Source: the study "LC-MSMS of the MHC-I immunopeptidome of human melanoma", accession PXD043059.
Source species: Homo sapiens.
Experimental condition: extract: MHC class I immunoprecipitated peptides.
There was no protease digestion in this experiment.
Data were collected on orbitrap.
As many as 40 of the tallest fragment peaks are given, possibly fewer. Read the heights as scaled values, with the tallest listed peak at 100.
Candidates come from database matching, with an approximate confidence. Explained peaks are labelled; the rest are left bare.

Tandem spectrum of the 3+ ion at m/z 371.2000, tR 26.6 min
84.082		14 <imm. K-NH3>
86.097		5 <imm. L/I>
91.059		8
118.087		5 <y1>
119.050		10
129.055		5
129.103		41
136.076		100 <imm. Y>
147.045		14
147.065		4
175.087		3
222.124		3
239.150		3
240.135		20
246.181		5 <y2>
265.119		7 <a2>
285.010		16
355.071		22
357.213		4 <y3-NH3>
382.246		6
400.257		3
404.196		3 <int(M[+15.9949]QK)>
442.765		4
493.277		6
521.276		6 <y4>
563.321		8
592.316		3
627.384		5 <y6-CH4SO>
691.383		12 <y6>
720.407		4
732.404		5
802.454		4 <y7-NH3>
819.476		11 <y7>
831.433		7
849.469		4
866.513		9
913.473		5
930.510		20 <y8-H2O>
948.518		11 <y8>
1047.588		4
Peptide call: YEKGIM[+15.9949]QKV (0.99)
Formula: C49H82N12O15S
Cleavages seen: 6 of 8
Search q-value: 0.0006
Measured neutral mass: 1110.578 Da